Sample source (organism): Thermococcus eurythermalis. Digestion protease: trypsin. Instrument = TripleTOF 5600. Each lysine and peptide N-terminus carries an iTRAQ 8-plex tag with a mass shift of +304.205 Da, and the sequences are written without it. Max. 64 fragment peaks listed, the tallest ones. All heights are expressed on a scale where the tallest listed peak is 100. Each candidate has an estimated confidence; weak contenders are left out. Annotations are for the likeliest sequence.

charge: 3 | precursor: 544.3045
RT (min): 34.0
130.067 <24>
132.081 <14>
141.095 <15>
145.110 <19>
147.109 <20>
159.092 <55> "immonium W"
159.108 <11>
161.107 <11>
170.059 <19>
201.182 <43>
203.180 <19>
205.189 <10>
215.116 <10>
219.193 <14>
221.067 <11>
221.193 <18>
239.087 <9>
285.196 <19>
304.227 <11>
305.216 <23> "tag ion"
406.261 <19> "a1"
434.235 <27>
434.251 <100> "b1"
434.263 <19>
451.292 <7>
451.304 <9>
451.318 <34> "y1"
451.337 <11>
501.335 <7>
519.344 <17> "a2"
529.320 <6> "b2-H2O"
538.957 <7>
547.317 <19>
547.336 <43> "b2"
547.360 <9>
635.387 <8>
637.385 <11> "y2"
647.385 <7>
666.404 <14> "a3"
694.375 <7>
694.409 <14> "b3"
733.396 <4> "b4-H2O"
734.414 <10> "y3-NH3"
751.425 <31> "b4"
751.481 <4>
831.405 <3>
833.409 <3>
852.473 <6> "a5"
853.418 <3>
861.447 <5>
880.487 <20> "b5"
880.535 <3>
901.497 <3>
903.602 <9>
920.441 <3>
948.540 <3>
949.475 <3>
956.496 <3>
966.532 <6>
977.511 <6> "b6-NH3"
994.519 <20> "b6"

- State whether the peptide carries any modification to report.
  No, none.

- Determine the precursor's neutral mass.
  Using (m/z − 1.00728) × 3, the mass is 1629.892 Da.

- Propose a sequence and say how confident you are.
  ELFGENWK [very high, 99%]

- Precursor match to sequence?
  The calculated value is m/z 544.3065, and the resulting error is -3.6 ppm.

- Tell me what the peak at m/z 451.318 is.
  You are looking at y1 at m/z 451.318, which corresponds to the last residue (K), charge 1+.

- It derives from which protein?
  Replication factor C small subunit (TEU_01085, A0A097QRF1), residues 609 to 616.

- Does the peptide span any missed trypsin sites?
  None were missed.